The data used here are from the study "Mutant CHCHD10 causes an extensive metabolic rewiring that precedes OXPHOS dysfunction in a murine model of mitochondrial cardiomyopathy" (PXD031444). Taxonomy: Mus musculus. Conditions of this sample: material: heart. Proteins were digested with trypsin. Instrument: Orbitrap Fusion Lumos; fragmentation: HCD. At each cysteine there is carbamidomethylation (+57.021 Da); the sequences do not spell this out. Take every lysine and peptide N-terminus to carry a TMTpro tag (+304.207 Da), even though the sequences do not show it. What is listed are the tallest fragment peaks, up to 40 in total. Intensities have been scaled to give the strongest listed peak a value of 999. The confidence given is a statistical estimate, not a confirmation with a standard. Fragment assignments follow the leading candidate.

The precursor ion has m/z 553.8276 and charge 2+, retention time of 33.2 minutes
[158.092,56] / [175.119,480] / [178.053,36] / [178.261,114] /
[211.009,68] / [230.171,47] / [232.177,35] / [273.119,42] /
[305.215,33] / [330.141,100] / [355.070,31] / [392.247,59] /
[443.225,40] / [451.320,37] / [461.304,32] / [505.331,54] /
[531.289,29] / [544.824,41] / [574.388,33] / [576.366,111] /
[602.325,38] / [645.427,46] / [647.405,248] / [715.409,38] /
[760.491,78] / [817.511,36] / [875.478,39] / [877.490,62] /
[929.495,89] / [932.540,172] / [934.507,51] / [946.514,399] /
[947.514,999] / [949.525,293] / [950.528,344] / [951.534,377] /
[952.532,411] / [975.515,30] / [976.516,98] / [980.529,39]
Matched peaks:
y1	175.119
y5	531.289
y6	602.325
y7	715.409
b1	392.247
b2	505.331
b3	576.366
b4	647.405
b5	760.491
b6	817.511
b7	932.540
y1-NH3	158.092
y2-NH3	273.119
y3-NH3	330.141
y4-NH3	443.225
precursor-H2O++	544.824
cleaved tag	305.215
Potential peptides: {"SIAAIGDR": 0.99}
Mods: only the fixed ones | Formula: C41[13C]7H84N12[15N]2O15 | Calculated monoisotopic mass: 1105.6416 Da | Mass error: -0.9 ppm | Share of listed intensity explained: 31% | From protein: Myosin-6 (Myh6, Q02566) | Protein positions: 197-204 | Protein's organism: Mus musculus | Observed mass: 1105.641 Da | Specificity: one end was not made by the enzyme | Order taken from the database: none